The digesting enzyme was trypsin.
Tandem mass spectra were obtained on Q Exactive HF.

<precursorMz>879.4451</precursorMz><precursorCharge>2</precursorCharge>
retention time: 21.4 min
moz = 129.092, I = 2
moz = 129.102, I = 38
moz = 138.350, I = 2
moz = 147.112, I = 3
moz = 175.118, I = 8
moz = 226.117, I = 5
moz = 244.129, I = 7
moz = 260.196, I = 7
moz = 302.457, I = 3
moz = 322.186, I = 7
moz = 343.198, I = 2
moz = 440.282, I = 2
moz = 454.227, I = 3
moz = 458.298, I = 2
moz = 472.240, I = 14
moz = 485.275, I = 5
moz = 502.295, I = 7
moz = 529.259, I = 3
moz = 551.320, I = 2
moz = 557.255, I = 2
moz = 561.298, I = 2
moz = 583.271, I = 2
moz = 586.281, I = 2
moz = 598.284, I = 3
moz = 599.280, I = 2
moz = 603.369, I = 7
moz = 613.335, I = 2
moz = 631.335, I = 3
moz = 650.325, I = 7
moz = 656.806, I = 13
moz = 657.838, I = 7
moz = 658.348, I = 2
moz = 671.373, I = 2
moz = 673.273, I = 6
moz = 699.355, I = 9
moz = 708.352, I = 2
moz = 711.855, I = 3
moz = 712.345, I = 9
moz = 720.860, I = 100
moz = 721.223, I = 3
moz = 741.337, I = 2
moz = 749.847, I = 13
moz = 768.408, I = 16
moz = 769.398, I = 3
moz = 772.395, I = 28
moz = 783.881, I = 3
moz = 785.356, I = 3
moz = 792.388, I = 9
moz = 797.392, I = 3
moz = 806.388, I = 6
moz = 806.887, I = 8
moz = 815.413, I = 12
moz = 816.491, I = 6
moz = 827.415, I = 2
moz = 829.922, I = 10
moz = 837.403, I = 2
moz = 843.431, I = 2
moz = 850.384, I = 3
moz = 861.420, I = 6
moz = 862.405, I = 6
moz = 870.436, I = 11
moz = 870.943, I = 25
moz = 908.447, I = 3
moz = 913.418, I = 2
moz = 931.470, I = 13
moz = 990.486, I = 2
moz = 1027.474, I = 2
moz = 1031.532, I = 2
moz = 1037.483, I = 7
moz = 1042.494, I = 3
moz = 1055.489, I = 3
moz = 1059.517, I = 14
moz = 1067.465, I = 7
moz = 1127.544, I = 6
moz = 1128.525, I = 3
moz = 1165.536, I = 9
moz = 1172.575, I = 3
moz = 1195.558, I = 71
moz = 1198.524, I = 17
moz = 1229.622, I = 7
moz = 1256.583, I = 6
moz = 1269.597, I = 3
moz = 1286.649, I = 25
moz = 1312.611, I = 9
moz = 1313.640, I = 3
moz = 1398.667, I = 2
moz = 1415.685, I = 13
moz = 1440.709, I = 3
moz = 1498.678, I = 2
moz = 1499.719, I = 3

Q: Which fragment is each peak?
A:
147.112 → y1 +K
260.196 → y2 +I
502.295 → y4 +NQ
631.335 → y5 +E
768.408 → y6 +H
931.470 → y7 +Y
1059.517 → y8 +Q
1229.622 → y10 +GI
1286.649 → y11 +G
1415.685 → y12 +E
708.352 → y12^2
772.395 → y13^2 +K
343.198 → b3 +VDK
472.240 → b4 +E
529.259 → b5 +G
586.281 → b6 +G
699.355 → b7 +I
827.415 → b8 +Q
990.486 → b9 +Y
1127.544 → b10 +H
1256.583 → b11 +E
1498.678 → b13 +NQ
749.847 → b13^2
806.388 → b14^2 +I
129.102 → y1-18
485.275 → y4-17
613.335 → y5-18
1042.494 → y8-17
1398.667 → y12-17
454.227 → b4-18
741.337 → b13-17^2
797.392 → b14-18^2
671.373 → a7
870.436 → prec-18^2
806.887 → b14^2+i

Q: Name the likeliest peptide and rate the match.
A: VDKEGGIQYHENQIK (99%)

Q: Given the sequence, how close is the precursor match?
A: Using the theoretical m/z of 879.4445, one obtains an error of +0.7 ppm.

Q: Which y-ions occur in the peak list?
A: y1, y2, y4, y5, y6, y7, y8, y10, y11, y12 and y13.